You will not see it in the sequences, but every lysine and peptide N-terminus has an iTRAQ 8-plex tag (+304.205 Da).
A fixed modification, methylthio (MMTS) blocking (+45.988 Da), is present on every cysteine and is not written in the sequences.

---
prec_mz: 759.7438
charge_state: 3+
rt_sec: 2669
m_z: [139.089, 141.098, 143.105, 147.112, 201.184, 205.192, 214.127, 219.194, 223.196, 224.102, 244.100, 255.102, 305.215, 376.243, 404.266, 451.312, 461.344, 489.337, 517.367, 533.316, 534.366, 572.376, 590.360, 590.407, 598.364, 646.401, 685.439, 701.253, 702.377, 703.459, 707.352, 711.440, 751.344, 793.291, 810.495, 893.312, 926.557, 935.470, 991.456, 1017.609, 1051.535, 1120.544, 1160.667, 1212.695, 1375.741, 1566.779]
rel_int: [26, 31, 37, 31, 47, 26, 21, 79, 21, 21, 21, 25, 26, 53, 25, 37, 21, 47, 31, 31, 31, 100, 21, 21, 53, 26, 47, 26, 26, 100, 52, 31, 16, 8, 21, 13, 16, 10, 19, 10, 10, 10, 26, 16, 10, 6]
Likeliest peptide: ALTLPGSSENEYIM(+15.99)K
Assignment confidence: 99%
PTMs: oxidation on M14
Calculated monoisotopic mass: 2276.2184 Da
Matched intensity: 37%
Cleavages seen: 7 of 14
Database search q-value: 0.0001
Protein match: Exportin-2 (CSE1L, P55060)
Precursor neutral mass: 2276.210 Da
Residues whose order the peaks leave open: T3-L4, P5-E9, N10-Y12
Peak annotations: 376.243 -> b1, 451.312 -> y1, 461.344 -> a2, 489.337 -> b2, 572.376 -> b3-18, 598.364 -> y2, 703.459 -> b4, 711.440 -> y3, 810.495 -> y4-64, 926.557 -> b7-18, 1160.667 -> b9, 1566.779 -> b12

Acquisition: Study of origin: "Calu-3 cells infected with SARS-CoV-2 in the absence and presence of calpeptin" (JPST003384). This one is from Homo sapiens. Conditions of this sample: strain: Calu-3; material: cells. Enzymatic digestion was performed using trypsin. The mass spectrometer was TripleTOF 5600.